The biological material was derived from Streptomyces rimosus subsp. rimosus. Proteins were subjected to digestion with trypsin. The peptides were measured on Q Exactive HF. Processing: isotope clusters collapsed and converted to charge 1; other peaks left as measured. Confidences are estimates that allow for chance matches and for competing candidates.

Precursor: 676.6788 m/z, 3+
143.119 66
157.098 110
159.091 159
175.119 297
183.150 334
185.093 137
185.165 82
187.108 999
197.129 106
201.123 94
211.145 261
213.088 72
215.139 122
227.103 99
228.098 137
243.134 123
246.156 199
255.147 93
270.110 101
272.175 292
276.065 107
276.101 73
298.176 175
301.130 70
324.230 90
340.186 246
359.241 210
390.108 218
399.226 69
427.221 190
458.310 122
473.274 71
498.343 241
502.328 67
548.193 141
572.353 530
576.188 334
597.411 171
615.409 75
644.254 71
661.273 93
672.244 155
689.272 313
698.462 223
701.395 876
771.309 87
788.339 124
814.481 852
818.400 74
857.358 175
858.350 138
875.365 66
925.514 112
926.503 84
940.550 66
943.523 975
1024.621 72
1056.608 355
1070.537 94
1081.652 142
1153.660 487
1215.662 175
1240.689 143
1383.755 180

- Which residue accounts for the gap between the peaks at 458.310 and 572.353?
  The spacing comes out at 114.043. That corresponds to asparagine (N), residue mass 114.043.

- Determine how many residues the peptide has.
  17 residues in total.

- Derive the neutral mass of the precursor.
  Take the m/z, subtract 1.00728, multiply what remains by 3, and you get 2027.015 Da.

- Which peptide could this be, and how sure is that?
  1. C[Carbamidomethyl]DNWLVSPLEIENVLAR (99%)

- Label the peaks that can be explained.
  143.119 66 ?
157.098 110 int SP-CO
159.091 159 immonium W
175.119 297 y1
183.150 334 int PL-CO
185.093 137 int SP
185.165 82 ?
187.108 999 int VS
197.129 106 ?
201.123 94 ?
211.145 261 int PL
213.088 72 ?
215.139 122 int LE-CO
227.103 99 ?
228.098 137 ?
243.134 123 int LE
246.156 199 y2
255.147 93 ?
270.110 101 ?
272.175 292 ?
276.065 107 b2
276.101 73 ?
298.176 175 int SPL
301.130 70 int NW
324.230 90 ?
340.186 246 int PLE
359.241 210 y3
390.108 218 b3
399.226 69 y7-NH3²⁺
427.221 190 int SPLE
458.310 122 y4
473.274 71 ?
498.343 241 ?
502.328 67 ?
548.193 141 a4
572.353 530 y5
576.188 334 b4
597.411 171 ?
615.409 75 ?
644.254 71 ?
661.273 93 a5
672.244 155 b5-NH3
689.272 313 b5
698.462 223 ?
701.395 876 y6
771.309 87 b6-NH3
788.339 124 b6
814.481 852 y7
818.400 74 ?
857.358 175 b7-H2O
858.350 138 b7-NH3
875.365 66 b7
925.514 112 y8-H2O
926.503 84 y8-NH3
940.550 66 ?
943.523 975 y8
1024.621 72 ?
1056.608 355 y9
1070.537 94 ?
1081.652 142 ?
1153.660 487 y10
1215.662 175 ?
1240.689 143 y11
1383.755 180 ?

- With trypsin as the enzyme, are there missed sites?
  Zero missed sites.

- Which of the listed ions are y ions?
  y1, y2, y3, y4, y5, y6, y7, y8, y9, y10 and y11.

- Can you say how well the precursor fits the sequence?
  The calculated m/z comes out at 676.6788, for an error of 0.0 ppm.

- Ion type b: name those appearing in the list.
  b2, b3, b4, b5, b6 and b7.